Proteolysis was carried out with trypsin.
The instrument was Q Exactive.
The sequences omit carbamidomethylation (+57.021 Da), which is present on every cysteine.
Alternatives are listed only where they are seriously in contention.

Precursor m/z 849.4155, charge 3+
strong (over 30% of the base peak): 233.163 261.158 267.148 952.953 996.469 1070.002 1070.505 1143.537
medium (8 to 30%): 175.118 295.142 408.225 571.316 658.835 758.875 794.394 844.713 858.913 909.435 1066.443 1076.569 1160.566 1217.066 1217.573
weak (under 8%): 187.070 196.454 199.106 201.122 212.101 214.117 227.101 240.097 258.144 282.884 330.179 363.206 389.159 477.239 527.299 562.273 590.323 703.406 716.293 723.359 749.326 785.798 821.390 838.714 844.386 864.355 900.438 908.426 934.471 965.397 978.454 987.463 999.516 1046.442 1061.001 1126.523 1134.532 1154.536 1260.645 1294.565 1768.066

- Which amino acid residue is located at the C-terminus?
  R, that is, arginine.

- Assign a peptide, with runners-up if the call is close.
  IFFFSSTEAAERPEISTAGVCAR, probability 0.99

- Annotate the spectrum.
  1070.505 [y20++ isotope], 996.469 [y19++], 1143.537 [y21++], 261.158 [b2+], 1070.002 [y20++], 233.163 [a2+], 952.953 [y18++], 267.148 [int. FF-CO], 794.394 [y15++], 909.435 [y17++], 1217.573 [y22++ isotope], 858.913 [y16++], 295.142 [int. FF], 408.225 [b3+], 1160.566 [y11+], 758.875 [y14++], 1217.066 [y22++], 658.835 [y12++], 175.118 [y1+], 987.463 [y19-H2O++], 227.101 [int. PE], 201.122 [int. IS], 1061.001 [y20-H2O++], 1134.532 [y21-H2O++], 723.359 [y13++], 562.273 [y5+], 821.390 [y8+], 934.471 [y9+], 389.159 [y3-NH3+], 199.106 [int. PE-CO], 900.438 [y17-H2O++]